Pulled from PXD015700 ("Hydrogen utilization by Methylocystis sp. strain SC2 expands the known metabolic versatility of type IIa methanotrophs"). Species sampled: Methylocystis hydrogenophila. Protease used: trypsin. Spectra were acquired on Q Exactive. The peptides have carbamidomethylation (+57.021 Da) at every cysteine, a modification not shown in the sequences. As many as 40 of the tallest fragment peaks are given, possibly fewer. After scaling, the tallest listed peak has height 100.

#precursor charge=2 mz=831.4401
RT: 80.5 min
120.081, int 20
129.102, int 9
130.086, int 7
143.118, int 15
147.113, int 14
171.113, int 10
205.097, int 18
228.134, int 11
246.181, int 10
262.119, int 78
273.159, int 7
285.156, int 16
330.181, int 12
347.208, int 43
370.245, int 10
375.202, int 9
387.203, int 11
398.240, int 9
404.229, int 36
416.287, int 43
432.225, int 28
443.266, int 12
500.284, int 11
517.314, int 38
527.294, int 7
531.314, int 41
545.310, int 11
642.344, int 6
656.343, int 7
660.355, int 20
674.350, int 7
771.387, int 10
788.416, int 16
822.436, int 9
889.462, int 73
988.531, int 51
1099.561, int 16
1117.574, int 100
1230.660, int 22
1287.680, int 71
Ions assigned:
147.113 → y1 +K
246.181 → y2 +V
416.287 → y4 +GL
531.314 → y5 +D
660.355 → y6 +E
788.416 → y7 +Q
889.462 → y8 +T
988.531 → y9 +V
1117.574 → y10 +E
1230.660 → y11 +I
1287.680 → y12 +G
205.097 → b2 +FG
262.119 → b3 +G
375.202 → b4 +L
432.225 → b5 +G
545.310 → b6 +I
674.350 → b7 +E
129.102 → y1-H2O
130.086 → y1-NH3
642.344 → y6-H2O
771.387 → y7-NH3
1099.561 → y10-H2O
527.294 → b6-H2O
656.343 → b7-H2O
347.208 → a4
404.229 → a5
517.314 → a6
822.436 → precursor-H2O++
143.118 → internal-GL-CO
171.113 → internal-GL
228.134 → internal-GGL
285.156 → internal-GGLG
120.081 → F immonium
Proposed peptide: FGGLGIEVTQEDGLVK (99%)
Error: -0.9 ppm
Intensity explained: 92%
Cleavages seen: 13 of 15
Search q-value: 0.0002
Measured neutral mass: 1660.866 Da
Order taken from the database: F1-G2, G13-L14